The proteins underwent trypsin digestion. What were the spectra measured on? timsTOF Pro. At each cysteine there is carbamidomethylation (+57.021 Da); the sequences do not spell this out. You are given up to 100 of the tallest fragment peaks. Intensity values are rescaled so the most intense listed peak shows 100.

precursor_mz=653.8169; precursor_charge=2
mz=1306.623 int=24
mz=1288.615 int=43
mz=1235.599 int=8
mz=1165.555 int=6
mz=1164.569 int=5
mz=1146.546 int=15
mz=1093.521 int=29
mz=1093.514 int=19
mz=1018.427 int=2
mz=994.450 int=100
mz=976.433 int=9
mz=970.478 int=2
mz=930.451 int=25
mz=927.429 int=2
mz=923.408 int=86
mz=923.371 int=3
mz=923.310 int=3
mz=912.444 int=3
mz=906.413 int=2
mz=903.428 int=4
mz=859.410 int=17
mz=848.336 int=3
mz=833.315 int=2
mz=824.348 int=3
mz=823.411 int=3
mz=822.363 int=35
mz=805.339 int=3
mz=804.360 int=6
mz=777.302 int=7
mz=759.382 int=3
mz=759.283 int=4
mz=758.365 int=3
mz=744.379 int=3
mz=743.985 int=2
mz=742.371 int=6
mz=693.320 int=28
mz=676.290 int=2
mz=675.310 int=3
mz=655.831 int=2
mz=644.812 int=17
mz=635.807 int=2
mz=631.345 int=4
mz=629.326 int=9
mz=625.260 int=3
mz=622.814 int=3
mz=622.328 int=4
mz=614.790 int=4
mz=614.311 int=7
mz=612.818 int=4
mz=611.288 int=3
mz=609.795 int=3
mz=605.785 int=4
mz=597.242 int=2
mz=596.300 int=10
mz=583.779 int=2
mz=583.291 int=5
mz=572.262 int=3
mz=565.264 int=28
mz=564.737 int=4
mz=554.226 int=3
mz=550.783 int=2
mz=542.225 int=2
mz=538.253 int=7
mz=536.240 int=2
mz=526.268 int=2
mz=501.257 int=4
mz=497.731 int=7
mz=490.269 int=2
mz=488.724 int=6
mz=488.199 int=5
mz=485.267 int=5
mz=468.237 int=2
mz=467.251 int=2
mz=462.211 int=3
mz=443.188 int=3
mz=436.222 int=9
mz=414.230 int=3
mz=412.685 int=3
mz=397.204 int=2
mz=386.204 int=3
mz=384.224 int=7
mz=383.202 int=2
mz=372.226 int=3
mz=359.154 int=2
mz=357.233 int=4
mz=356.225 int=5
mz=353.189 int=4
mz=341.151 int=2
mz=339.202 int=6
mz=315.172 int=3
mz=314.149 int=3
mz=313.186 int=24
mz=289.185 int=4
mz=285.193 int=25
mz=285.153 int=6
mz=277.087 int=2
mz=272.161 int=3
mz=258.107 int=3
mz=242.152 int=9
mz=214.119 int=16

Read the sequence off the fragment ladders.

Neutral precursor mass: 1305.619 Da, from m/z 653.8169 at charge 2+.

y series, reading in from the C-terminus, initial value water plus a proton (19.018):
y? 289.185: +270.167 = a stretch that the mass alone does not identify
y? 436.222: +147.037 = M(+15.99)
y? 565.264: +129.042 = E
y? 693.320: +128.056 = Q
y? 822.363: +129.043 = E
y? 923.408: +101.045 = T
y? 994.450: +71.042 = A
y? 1093.521: +99.071 = V
y? 1164.569: +71.048 = A
y? 1235.599: +71.030 = A
What is left from the last y ion to MH+: 71.03 = A

b ladder, starting at 1.007 for a proton, read from the N-terminus:
b? 214.119: +213.112 = a mass that would fit G + R, or N + V
b? 313.186: +99.067 = V
b? 384.224: +71.038 = A
b? 485.267: +101.043 = T
b? 614.311: +129.044 = E
b? 742.371: +128.060 = Q

From these steps alone: AAAVATEQEM(+15.99)[270.167 Da].

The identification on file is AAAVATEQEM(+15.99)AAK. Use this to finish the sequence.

The gap of 270.167 is AAK, calculated 270.169.
Whole peptide: calculated 1305.623 Da, measured 1305.619.

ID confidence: confident, 99%
Explained peaks:
mz,ion
214.119,b3
242.152,internal AAV
258.107,internal EQ
272.161,y3-17
277.087,internal EM(+15.99)
285.193,a4
289.185,y3
313.186,b4
359.154,internal TEQ
372.226,y4-64
384.224,b5
436.222,y4
462.211,y8^2+
485.267,b6
488.199,internal TEQE
488.724,y9-18^2+
497.731,y9^2+
538.253,y10-18^2+
565.264,y5
596.300,b7-18
609.795,y12-17^2+
614.311,b7
629.326,y6-64
644.812,parent-18^2+
675.310,y6-18
676.290,y6-17
693.320,y6
742.371,b8
758.365,y7-64
804.360,y7-18
805.339,y7-17
822.363,y7
859.410,y8-64
923.408,y8
930.451,y9-64
976.433,y9-18
994.450,y9
1093.521,y10
1146.546,y11-18
1164.569,y11
1235.599,y12
1306.623,parent